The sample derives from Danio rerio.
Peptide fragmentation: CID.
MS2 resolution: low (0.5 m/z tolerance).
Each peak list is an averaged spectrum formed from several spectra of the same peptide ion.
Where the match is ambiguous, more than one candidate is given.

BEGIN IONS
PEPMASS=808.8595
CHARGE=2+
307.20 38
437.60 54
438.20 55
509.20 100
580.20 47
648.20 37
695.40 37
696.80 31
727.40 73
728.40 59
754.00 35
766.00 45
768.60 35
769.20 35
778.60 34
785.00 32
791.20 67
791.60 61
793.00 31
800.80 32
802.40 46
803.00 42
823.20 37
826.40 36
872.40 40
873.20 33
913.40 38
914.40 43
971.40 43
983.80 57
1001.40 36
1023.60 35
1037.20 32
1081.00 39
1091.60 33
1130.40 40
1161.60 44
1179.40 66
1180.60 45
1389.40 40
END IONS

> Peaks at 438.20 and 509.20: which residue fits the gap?
The interval measures 71.00 and matches alanine (A), residue mass 71.04.

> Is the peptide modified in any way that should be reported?
Yes, record carbamidomethylation on C13.

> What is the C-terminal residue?
Lysine [K].

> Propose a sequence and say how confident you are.
1. NIEMESSVFAAMC[+57.0215]K, 99%

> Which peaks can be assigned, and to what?
307.20 is y2, 438.20 is y3, 509.20 is y4, 580.20 is y5, 727.40 is y6, 826.40 is y7, 913.40 is y8, 1389.40 is y12, 695.40 is y12(2+), 791.20 is b7, 1179.40 is b11, 1180.60 is b11 M+1

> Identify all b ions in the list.
b7 and b11.

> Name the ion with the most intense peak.
For m/z 509.20, the assignment is y4: the last 4 residues (AMCK), charge 1+.